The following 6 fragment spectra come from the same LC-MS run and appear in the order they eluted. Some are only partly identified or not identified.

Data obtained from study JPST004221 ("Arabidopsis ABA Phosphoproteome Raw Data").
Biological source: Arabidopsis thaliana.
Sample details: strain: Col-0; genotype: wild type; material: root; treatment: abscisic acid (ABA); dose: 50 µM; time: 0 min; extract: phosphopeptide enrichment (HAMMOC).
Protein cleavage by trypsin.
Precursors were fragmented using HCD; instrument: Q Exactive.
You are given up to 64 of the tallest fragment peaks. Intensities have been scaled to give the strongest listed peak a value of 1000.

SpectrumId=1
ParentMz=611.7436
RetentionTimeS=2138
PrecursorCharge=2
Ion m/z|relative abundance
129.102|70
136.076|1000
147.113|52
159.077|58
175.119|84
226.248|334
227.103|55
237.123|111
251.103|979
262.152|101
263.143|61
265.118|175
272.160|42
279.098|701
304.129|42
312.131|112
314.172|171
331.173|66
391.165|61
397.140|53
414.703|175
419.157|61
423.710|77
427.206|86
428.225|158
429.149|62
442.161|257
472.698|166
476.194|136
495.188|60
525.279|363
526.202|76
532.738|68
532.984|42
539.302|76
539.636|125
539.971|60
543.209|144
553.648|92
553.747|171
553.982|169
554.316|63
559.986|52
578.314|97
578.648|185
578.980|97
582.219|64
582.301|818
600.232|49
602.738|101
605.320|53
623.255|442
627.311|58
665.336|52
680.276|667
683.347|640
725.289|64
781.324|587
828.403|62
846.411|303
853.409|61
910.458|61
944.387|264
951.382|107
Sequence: DYYTGPPS(ph)SR 0.80; or DYYTGPPSS(ph)R 0.15
Ion assignments, taking the likeliest candidate: imm Y (136.076); internal-TG (159.077); y1 (175.119); internal-YT-CO (237.123); a2 (251.103); y2 (262.152); y5-H3PO4++ (263.143); internal-YT (265.118); b2 (279.098); y5++ (312.131); y3-H3PO4 (331.173); y7++ (391.165); y8-H3PO4++ (423.710); y4-H3PO4 (428.225); y3 (429.149); b3 (442.161); y8++ (472.698); y5-H3PO4 (525.279); y4 (526.202); b4 (543.209); b5-H2O (582.219); y6-H3PO4 (582.301); b5 (600.232); p-H2O++ (602.738); y5 (623.255); y6 (680.276); y7-H3PO4 (683.347); y7 (781.324); y8-H3PO4 (846.411); y8 (944.387)

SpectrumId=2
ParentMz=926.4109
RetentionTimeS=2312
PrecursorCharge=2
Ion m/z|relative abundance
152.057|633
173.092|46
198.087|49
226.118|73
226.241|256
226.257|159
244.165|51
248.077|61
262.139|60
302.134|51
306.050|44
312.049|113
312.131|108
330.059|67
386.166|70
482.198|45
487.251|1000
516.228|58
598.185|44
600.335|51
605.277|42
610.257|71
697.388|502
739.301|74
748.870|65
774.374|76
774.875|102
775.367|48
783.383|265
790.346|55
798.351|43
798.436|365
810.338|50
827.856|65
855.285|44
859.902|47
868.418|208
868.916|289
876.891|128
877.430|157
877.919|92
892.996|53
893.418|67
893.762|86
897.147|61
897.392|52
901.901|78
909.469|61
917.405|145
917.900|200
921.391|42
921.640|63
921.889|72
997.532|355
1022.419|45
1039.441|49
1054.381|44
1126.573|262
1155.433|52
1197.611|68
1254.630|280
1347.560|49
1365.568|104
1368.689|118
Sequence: TSS(ph)QNGAEAQTPLPQDK 0.80; or TS(ph)SQNGAEAQTPLPQDK 0.10; or T(ph)SSQNGAEAQTPLPQDK 0.05
Ion assignments, taking the likeliest candidate: internal-PQ (226.118); y2 (262.139); b4-H3PO4 (386.166); y4 (487.251); b5 (598.185); y5 (600.335); y6 (697.388); y14++ (748.870); y15-H3PO4++ (783.383); y7 (798.436); b8 (855.285); y8-NH3 (909.469); p-H2O++ (917.405); p-NH3++ (917.900); y9 (997.532); b10 (1054.381); y10 (1126.573); b11 (1155.433); y11 (1197.611); y12 (1254.630); b13-H2O (1347.560); b13 (1365.568)

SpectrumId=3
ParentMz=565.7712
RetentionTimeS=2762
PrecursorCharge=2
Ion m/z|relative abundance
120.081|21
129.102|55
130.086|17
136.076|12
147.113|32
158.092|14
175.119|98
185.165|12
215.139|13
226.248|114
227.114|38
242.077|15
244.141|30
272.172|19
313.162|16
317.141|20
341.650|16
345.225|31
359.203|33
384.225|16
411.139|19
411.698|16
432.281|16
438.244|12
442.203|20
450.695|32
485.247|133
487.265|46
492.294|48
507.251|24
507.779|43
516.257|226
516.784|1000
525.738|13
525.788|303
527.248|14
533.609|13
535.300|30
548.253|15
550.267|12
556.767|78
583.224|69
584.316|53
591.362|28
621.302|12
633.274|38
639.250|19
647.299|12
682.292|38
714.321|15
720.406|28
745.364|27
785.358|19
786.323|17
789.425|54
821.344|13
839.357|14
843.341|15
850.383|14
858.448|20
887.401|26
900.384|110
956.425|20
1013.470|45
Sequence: SRS(ph)EVFGIR 0.99
Share of listed intensity explained: 48% | Bonds covered: 7 of 8
Ion assignments: imm F (120.081); y1-NH3 (158.092); y1 (175.119); b2-NH3 (227.114); b2 (244.141); b3-H3PO4 (313.162); y3 (345.225); b3 (411.139); b4-H3PO4 (442.203); y4 (492.294); p-H3PO4++ (516.784); p-H2O++ (556.767); y5 (591.362); b5 (639.250); y6 (720.406); b7-H3PO4 (745.364); b6 (786.323); y7-H3PO4 (789.425); b7 (843.341); b8-H3PO4 (858.448); y7 (887.401); b8 (956.425)

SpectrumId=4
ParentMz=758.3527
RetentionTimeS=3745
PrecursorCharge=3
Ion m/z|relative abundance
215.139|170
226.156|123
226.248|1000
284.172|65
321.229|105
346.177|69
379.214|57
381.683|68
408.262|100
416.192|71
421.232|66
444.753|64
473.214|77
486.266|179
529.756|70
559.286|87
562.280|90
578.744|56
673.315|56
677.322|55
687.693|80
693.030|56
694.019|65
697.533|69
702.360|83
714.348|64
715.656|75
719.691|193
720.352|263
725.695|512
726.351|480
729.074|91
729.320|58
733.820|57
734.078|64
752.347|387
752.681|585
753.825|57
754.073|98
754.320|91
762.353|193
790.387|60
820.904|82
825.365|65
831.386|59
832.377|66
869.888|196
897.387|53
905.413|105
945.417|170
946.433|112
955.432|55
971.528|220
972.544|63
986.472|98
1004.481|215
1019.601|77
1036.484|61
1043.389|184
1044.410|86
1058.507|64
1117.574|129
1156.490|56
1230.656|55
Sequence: KPLS(ph)PVTSNILNS(ph)PEDHHK 0.98
Share of listed intensity explained: 45% | Bonds covered: 9 of 18
Ion assignments: b2 (226.156); y2 (284.172); b3-H2O (321.229); y6++ (381.683); b4-H3PO4 (408.262); y7-H3PO4++ (416.192); y3 (421.232); y8-H3PO4++ (473.214); y9-H3PO4++ (529.756); b10++ (559.286); y9++ (578.744); b6 (702.360); y18+++ (715.656); p-H3PO4+++ (725.695); p-H2O+++ (752.347); p-NH3+++ (752.681); y6 (762.353); y7-H3PO4 (831.386); y8-H3PO4 (945.417); b9-H2O (986.472); b9 (1004.481); b10-H3PO4 (1019.601); y8 (1043.389); y9-H3PO4 (1058.507); b10 (1117.574); y9 (1156.490); b11 (1230.656)

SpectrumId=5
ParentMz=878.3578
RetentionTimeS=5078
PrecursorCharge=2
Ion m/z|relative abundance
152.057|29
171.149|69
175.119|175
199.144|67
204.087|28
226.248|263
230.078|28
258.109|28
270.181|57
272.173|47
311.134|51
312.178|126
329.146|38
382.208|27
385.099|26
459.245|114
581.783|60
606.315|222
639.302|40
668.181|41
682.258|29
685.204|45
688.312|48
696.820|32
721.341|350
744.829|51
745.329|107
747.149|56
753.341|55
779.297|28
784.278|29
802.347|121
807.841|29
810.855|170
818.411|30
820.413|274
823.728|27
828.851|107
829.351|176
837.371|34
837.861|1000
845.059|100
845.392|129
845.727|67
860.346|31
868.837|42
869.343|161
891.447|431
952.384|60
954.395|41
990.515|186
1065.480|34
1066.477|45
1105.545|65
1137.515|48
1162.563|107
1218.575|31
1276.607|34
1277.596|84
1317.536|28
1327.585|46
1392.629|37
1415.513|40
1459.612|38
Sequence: VVAASDDVS(ph)DMEYFK 0.40; or VVAAS(ph)DDVSDMEYFK 0.20; or anything else 0.40
Ion assignments, taking the likeliest candidate: a2 (171.149); b2 (199.144); b3 (270.181); y13++ (779.297); p-H2O++ (869.343); y11-H3PO4 (1317.536); y11 (1415.513); y13-H3PO4 (1459.612)

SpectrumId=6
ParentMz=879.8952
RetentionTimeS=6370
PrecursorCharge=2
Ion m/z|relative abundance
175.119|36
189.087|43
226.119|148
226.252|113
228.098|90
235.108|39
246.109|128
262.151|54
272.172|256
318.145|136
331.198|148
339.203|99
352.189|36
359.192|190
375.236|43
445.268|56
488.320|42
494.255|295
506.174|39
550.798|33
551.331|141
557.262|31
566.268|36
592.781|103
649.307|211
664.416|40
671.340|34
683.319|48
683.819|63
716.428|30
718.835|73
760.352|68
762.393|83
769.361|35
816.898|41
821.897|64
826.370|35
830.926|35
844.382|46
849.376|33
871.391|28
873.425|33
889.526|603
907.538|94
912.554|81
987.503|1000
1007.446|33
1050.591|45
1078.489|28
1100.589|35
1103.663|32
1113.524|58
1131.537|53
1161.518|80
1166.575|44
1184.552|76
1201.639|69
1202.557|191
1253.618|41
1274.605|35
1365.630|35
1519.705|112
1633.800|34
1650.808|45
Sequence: SSDTDSSS(ph)PVDLLLSR 0.60; or SSDTDSS(ph)SPVDLLLSR 0.25; or anything else 0.15
Ion assignments, taking the likeliest candidate: y1 (175.119); y2 (262.151); y3 (375.236); y4 (488.320); b5 (506.174); y6 (716.428); y8 (912.554); y10 (1166.575); y11 (1253.618)